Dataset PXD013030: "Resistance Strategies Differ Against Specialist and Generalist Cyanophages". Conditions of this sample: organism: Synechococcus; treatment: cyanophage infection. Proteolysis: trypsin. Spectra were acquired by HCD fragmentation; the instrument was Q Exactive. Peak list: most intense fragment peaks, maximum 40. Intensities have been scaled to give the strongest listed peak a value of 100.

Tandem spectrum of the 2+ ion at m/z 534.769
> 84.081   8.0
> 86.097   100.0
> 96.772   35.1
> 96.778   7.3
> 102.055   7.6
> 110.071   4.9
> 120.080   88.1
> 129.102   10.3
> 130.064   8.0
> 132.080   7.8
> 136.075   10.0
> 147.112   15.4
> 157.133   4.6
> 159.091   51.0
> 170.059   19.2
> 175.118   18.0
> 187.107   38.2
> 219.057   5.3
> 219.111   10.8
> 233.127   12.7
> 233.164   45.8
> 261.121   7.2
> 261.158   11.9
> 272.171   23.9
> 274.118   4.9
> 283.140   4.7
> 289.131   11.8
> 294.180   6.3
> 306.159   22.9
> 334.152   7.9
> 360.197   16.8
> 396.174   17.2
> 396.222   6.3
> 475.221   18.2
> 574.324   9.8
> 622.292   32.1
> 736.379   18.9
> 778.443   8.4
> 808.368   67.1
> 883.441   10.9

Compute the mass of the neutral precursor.
It comes to 1067.523 Da, via (m/z − 1.00728) × 2.

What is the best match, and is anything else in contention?
LFWFDQGR
Reliability: 0.90

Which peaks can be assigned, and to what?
[(175.12, "y1 +R"), (360.20, "y3 +QG"), (475.22, "y4 +D"), (622.29, "y5 +F"), (808.37, "y6 +W"), (261.16, "b2 +LF"), (396.17, "y6-NH3++"), (233.16, "a2"), (306.16, "int. FW-CO"), (334.15, "int. FW"), (86.10, "L/I immonium"), (120.08, "F immonium"), (159.09, "W immonium")]